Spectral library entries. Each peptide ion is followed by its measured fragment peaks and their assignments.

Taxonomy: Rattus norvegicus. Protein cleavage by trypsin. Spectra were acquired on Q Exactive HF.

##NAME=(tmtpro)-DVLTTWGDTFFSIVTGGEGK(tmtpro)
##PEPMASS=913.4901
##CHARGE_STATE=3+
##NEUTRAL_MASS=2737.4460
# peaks
120.081 (0.56) "immonium F"; 136.076 (0.13); 138.055 (0.06)
159.092 (0.42) "immonium W"; 173.129 (0.06) "int SI-CO"; 175.119 (0.05)
201.123 (0.10) "int SI"; 217.082 (0.05) "int DT"; 230.170 (0.10)
232.177 (0.05); 233.180 (0.07); 235.108 (0.04) "int FS"
242.150 (0.05); 244.093 (0.05) "int GGE"; 272.124 (0.04)
274.104 (0.08) "int GDT"; 300.155 (0.04); 305.215 (0.14) "whole tag"
323.225 (0.04); 348.257 (0.59); 359.135 (0.05) "int WGD"
364.166 (0.09); 366.267 (0.09); 376.251 (0.08)
388.290 (0.09); 395.139 (0.06); 399.738 (0.07)
400.182 (0.05); 418.299 (0.13); 420.242 (0.10) "b1"
442.173 (0.10); 451.320 (0.54) "y1"; 460.183 (0.08) "int TWGD"
489.336 (0.07); 507.338 (0.05); 508.342 (0.61) "y2"
519.310 (0.13) "b2"; 548.373 (0.23); 580.362 (0.11)
604.394 (0.05) "a3"; 605.394 (0.43); 620.377 (0.18)
629.327 (0.05); 632.394 (0.38) "b3"; 637.389 (0.18) "y3"
649.364 (0.07); 651.399 (0.08); 653.397 (0.06)
688.435 (0.04); 694.406 (0.41) "y4"; 708.438 (0.06)
715.430 (0.11) "b4-H2O"; 724.434 (0.06); 733.447 (0.42) "b4"
733.462 (0.09); 750.423 (0.06); 751.427 (0.87) "y5"
760.414 (0.05); 789.477 (0.14); 809.396 (0.05)
816.479 (0.50) "b5-H2O"; 833.486 (0.07); 834.490 (0.77) "b5"
852.475 (1.00) "y6"; 855.506 (0.06); 861.519 (0.26)
871.509 (0.06); 888.549 (0.04); 895.488 (0.08)
918.541 (0.34); 923.437 (0.18); 933.536 (0.04) "y7-H2O"
951.544 (0.54) "y7"; 959.585 (0.07); 992.580 (0.05) "a6"
1002.558 (0.34) "b6-H2O"; 1017.608 (0.40); 1020.570 (0.38) "b6"
1023.586 (0.13); 1035.517 (0.07); 1036.521 (0.18)
1064.632 (0.07) "y8"; 1077.590 (0.25) "b7"; 1132.636 (0.48)
1151.661 (0.12) "y9"; 1192.616 (0.29) "b8"; 1199.583 (0.11)
1245.719 (0.36); 1275.656 (0.52) "b9-H2O"; 1293.665 (0.84) "b9"
1298.726 (0.07) "y10"; 1358.805 (0.19); 1394.729 (0.11)
1422.724 (0.34) "b10-H2O"; 1439.732 (0.07); 1440.734 (0.12) "b10"
1587.802 (0.04) "b11"; 1638.815 (0.09); 1656.825 (0.11) "b12-H2O"
1769.928 (0.05)
//
Reliability: 99%